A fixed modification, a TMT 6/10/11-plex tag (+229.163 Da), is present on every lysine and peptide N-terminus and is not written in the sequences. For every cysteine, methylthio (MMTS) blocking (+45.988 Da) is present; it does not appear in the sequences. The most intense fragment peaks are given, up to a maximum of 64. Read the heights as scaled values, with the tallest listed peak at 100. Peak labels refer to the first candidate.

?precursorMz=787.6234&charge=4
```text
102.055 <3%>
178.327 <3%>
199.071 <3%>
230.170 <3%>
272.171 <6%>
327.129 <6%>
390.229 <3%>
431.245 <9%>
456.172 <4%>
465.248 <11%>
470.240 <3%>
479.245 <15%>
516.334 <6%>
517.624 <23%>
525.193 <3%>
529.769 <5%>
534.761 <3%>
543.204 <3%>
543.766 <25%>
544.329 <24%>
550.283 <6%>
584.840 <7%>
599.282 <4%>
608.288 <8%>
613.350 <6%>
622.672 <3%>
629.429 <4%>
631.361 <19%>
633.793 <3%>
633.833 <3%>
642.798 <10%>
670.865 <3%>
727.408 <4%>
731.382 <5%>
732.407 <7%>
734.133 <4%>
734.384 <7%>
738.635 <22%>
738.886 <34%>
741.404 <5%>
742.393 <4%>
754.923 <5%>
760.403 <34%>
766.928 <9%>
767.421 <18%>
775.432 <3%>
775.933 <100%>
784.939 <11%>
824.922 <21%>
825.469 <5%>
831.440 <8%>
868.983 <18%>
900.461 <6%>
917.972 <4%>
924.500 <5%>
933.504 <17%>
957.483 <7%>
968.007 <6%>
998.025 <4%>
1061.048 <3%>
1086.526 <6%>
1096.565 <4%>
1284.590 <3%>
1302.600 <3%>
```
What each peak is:
272.171 → y2
629.429 → y3
633.833 → y8(2+)
824.922 → y12(2+)
550.283 → y12(3+)
917.972 → y14(2+)
431.245 → b3
544.329 → b4
631.361 → b5
760.403 → b6
831.440 → b7
584.840 → y8-H3PO4(2+)
670.865 → y10-H3PO4(2+)
727.408 → y11-H3PO4(2+)
775.933 → y12-H3PO4(2+)
825.469 → y13-H3PO4(2+)
868.983 → y14-H3PO4(2+)
933.504 → y15-H3PO4(2+)
998.025 → y16-H3PO4(2+)
613.350 → b5-H2O
742.393 → b6-H2O
900.461 → b8-H3PO4
957.483 → b9-H3PO4
1086.526 → b10-H3PO4
516.334 → a4
732.407 → a6
102.055 → immonium E
230.170 → cleaved tag
Rank 1: GGSISEAS[Phospho]GEESVPLGDRGS[Phospho]QEKPR, probability 99%
Mods: phosphorylation on S8 and phosphorylation on S20; Chemical formula: C118[13C]8H211N35[15N]2O52P2; Precursor error: -1.4 ppm; Matched intensity: 55%; Cleavages seen: 10 of 24; Taxon: Mus musculus; Neutral mass: 3146.464 Da; Order taken from the database: G1-S3, S8-E11, S12-V13, P14-D17, R18-E22, P24-R25

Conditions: Sample species: Mus musculus. Sample details: strain: C57BL/6J; material: quadriceps muscle; extract: TiO2 phosphopeptide enrichment (acetyl-lysine flow-through); sex: male; mixed groups: young, aged, aged + Corylin, pooled reference. Digestion: trypsin. Instrument of acquisition: Orbitrap Fusion Lumos.